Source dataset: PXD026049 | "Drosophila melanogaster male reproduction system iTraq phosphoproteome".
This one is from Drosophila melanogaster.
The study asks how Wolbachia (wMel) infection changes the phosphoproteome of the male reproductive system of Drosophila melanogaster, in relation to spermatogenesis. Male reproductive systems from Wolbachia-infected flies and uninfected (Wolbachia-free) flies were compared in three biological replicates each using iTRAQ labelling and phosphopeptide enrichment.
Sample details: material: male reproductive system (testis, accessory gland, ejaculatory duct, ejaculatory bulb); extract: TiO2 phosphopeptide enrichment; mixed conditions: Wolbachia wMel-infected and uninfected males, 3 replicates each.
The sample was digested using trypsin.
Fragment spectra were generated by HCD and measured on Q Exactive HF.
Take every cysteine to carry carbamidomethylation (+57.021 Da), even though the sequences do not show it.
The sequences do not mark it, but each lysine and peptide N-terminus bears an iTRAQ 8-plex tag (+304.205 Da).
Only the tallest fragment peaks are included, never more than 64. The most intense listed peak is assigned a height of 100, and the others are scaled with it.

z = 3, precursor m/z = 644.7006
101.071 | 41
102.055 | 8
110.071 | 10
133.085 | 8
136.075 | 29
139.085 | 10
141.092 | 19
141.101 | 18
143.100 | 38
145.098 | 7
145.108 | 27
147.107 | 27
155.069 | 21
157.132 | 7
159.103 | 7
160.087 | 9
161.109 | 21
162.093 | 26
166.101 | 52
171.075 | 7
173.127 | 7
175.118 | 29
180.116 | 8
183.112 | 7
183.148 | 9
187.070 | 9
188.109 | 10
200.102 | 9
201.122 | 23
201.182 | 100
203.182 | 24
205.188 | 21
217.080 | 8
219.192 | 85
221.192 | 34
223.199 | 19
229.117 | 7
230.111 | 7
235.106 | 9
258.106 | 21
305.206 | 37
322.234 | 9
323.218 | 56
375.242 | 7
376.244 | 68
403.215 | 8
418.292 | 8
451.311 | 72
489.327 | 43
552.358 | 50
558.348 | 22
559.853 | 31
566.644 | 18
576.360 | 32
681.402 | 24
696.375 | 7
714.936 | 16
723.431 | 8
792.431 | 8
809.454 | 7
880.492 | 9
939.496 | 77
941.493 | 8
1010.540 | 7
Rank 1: AISFTDIAQETK (near certain, 99%)
Chemical formula: C72[13C]14H142N20[15N]2O27
Calculated mass: 1931.0825 Da
Backbone bonds with an ion: 10 of 11
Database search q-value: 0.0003
From protein: 26S proteasome non-ATPase regulatory subunit 13 (Rpn9, Q7KMP8)
Species: Drosophila melanogaster
Order taken from the database: T5-D6
Fragment ions: 451.311 (y_1), 552.358 (y_2), 681.402 (y_3), 809.454 (y_4), 880.492 (y_5), 376.244 (b_1), 489.327 (b_2), 576.360 (b_3), 723.431 (b_4), 939.496 (b_6), 792.431 (y_4-17), 558.348 (b_3-18), 101.071 (Q immonium), 102.055 (E immonium)